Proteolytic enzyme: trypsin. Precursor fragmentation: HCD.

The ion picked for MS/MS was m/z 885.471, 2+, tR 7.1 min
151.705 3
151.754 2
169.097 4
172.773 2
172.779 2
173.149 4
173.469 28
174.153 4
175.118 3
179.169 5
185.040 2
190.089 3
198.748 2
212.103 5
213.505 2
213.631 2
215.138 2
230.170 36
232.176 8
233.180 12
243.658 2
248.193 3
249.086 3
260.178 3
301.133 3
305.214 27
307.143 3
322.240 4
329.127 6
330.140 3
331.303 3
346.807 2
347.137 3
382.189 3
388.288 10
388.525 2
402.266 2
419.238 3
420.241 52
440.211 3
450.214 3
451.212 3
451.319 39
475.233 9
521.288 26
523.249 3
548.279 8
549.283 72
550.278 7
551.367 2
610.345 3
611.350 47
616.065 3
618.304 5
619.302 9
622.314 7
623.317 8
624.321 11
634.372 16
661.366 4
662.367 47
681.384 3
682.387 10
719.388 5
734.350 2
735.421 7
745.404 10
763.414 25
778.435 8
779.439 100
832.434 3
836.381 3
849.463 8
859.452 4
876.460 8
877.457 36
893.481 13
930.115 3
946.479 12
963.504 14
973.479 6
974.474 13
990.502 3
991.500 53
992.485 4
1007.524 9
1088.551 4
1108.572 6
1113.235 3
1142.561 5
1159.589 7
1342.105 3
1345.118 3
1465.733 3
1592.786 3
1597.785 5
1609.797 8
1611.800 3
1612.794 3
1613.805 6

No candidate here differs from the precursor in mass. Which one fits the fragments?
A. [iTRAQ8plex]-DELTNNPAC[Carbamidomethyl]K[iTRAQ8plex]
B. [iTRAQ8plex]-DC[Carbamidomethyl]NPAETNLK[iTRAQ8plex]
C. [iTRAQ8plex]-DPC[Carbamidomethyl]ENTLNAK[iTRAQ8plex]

Answer A: [iTRAQ8plex]-DELTNNPAC[Carbamidomethyl]K[iTRAQ8plex]. The matched b and y ions number 15 for A, 2 for B and 2 for C.

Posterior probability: 0.99
Interpreted peaks: y4 = 779.439 | b2 = 549.283 | b6 = 991.500 | b1 = 420.241 | y2 = 611.350 | b3 = 662.367 | y1 = 451.319 | b5 = 877.457 | tag ion = 305.214 | a2 = 521.288 | b4 = 763.414 | a3 = 634.372 | a6 = 963.504 | b6-NH3 = 974.474 | y5 = 893.481 | b4-H2O = 745.404 | y3 = 682.387 | y6 = 1007.524 | a5 = 849.463 | parent-H2O^2 = 876.460 | b8 = 1159.589 | b2 13C = 550.278 | a4 = 735.421 | internal-PAC[Carbamidomethyl] = 329.127 | y7 = 1108.572 | b8-NH3 = 1142.561 | internal-NP = 212.103 | internal-PA = 169.097 | b7 = 1088.551 | b5-H2O = 859.452 | y6-NH3 = 990.502 | internal-TNN = 330.140 | internal-LT = 215.138